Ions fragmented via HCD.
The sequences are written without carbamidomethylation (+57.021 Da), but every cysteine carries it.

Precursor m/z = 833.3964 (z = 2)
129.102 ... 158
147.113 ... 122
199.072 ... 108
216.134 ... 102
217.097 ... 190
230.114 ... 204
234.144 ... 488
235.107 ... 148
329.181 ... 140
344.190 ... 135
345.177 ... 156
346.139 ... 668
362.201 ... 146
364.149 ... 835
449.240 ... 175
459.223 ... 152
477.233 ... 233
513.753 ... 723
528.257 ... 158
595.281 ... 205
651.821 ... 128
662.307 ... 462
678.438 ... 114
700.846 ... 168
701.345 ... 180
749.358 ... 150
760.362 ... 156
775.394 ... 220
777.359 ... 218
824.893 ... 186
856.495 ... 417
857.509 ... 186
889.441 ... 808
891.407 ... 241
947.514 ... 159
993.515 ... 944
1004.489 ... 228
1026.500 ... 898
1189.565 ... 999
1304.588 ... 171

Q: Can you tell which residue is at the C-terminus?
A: Lysine, K.

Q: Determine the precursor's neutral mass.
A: By the relation M = (m/z − 1.00728) × 2, M is 1664.778 Da.

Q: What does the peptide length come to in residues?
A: Length: 14 residues.

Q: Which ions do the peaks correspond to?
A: [(147.113, "y1"), (234.144, "y2"), (362.201, "y3"), (662.307, "y6"), (775.394, "y7"), (889.441, "y8"), (1026.500, "y9"), (513.753, "y9 2+"), (651.821, "y11 2+"), (235.107, "b2"), (364.149, "b3"), (477.233, "b4"), (777.359, "b6"), (891.407, "b7"), (1004.489, "b8"), (1189.565, "b10"), (595.281, "b10 2+"), (1304.588, "b11"), (129.102, "y1-H2O"), (216.134, "y2-H2O"), (344.190, "y3-H2O"), (345.177, "y3-NH3"), (217.097, "b2-H2O"), (346.139, "b3-H2O"), (459.223, "b4-H2O"), (449.240, "a4"), (749.358, "a6"), (824.893, "p-NH3 2+"), (528.257, "int. IYHN")]

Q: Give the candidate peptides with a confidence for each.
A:
  FSEIYHNINADQSK (confidence 99%)

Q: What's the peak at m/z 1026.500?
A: m/z 1026.500 is y9: the last 9 residues (HNINADQSK), charge 1+.

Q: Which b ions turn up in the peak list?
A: b2, b3, b4, b6, b7, b8, b10 and b11.

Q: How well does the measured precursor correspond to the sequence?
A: That is an error of -0.7 ppm, since the calculated m/z is 833.3970.

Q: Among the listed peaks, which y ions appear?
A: y1, y2, y3, y6, y7, y8, y9 and y11.